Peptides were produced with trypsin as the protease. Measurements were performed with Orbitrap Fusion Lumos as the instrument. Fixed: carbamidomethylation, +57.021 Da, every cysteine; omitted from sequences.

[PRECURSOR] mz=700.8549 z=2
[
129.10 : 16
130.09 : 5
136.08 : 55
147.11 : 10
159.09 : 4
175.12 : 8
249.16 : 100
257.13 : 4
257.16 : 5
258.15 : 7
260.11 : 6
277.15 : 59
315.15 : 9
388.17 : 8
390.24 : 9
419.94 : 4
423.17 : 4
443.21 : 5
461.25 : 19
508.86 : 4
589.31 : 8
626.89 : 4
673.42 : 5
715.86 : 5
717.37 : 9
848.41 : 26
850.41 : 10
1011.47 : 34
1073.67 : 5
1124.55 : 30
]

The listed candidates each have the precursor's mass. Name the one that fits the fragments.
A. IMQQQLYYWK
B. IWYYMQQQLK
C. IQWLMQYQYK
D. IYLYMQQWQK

Answer: D, IYLYMQQWQK. Matched ions (b and y): 1 for A, 1 for B, 1 for C and 9 for D.

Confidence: 99%
Assignments: y1 +K (147.11); y3 +WQ (461.25); y4 +Q (589.31); y5 +Q (717.37); y6 +M (848.41); y7 +Y (1011.47); y8 +L (1124.55); b2 +IY (277.15); b3 +L (390.24); y1-H2O (129.10); y1-NH3 (130.09); y2-H2O (257.16); y2-NH3 (258.15); a2 (249.16); internal QQ (257.13); internal MQ (260.11); internal QW (315.15); internal MQQ (388.17); internal YMQ (423.17); internal QQW (443.21); imm Y (136.08); imm W (159.09)